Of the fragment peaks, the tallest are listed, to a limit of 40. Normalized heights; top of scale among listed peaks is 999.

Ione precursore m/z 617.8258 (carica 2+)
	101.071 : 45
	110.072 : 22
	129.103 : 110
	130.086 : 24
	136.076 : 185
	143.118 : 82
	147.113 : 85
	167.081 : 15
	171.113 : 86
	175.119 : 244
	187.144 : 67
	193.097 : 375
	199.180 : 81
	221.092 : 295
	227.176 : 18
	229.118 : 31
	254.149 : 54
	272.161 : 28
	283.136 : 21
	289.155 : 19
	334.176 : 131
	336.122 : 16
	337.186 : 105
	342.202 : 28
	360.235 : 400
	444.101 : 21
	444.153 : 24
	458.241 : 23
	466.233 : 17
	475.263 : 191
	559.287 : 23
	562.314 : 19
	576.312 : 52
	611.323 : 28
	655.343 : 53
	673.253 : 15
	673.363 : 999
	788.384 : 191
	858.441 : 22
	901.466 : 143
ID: GYIIDPTN[+0.9840]GKR (prob. 98%)
PTMs: deamidation on N8; Precursor error: +1.4 ppm; Intensity explained: 81%; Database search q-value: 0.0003; Precursor neutral mass: 1233.637 Da
Peak identities:
mz,ion
136.076,immonium Y
175.119,y1
193.097,a2
199.180,II-CO internal
221.092,b2
227.176,II internal
229.118,ID internal
334.176,b3
337.186,y6²⁺
342.202,IID internal
360.235,y3
458.241,y4-NH3
475.263,y4
559.287,y5-NH3
576.312,y5
655.343,y6-H2O
673.363,y6
788.384,y7
901.466,y8

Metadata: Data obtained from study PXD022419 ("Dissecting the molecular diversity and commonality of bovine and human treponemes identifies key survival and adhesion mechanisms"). Conditions of this sample: material: cell pellet. The peptides come from proteins digested with trypsin. Note that the instrument was Q Exactive.